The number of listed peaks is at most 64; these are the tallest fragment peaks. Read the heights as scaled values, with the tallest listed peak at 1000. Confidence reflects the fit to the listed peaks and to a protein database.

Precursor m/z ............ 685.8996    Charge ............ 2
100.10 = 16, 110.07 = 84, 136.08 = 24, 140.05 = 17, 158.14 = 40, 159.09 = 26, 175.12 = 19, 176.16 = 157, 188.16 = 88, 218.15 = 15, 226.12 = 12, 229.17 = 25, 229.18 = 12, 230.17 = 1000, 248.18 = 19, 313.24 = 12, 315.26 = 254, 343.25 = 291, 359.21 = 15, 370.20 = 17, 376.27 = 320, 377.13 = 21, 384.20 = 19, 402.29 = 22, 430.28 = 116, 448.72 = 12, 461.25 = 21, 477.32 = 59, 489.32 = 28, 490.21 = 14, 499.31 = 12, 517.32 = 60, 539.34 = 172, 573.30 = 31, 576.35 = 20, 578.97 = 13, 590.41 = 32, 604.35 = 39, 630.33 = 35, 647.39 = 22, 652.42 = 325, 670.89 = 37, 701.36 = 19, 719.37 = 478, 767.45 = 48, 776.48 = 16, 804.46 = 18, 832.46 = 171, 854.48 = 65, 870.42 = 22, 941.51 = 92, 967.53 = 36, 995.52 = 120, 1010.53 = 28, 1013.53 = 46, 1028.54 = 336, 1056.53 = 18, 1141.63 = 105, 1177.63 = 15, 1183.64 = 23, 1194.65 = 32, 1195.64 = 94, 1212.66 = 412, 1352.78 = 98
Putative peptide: (+229.16)-ISSSDLYK(+229.16)
Reliability: 99%
Mods: a TMT 6/10/11-plex tag on the N-terminus and a TMT 6/10/11-plex tag on K8 | Elemental formula: C56[13C]8H105N11[15N]2O19 | Mass error: -0.9 ppm | Matched intensity: 70% | Cleavages seen: 7 of 7 | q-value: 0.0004 | Organism: Nematostella vectensis | Observed mass: 1369.785 Da
Peak identities: {"136.08": "immonium Y", "230.17": "intact tag", "315.26": "a1", "343.25": "b1", "376.27": "y1", "377.13": "int. SSSD", "402.29": "a2", "430.28": "b2", "489.32": "a3", "499.31": "b3-18", "517.32": "b3", "539.34": "y2", "576.35": "a4", "604.35": "b4", "652.42": "y3", "701.36": "b5-18", "719.37": "b5", "767.45": "y4", "804.46": "a6", "832.46": "b6", "854.48": "y5", "941.51": "y6", "967.53": "a7", "995.52": "b7", "1010.53": "y7-18", "1028.54": "y7"}

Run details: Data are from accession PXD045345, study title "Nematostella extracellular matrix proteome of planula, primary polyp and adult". The sample under study is from Nematostella vectensis. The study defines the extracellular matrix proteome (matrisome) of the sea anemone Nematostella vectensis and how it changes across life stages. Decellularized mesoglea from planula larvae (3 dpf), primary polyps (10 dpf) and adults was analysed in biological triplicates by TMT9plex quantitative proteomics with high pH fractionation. Experimental condition: material: decellularized mesoglea (extracellular matrix). Digestion enzyme: trypsin. Data were collected on Q Exactive.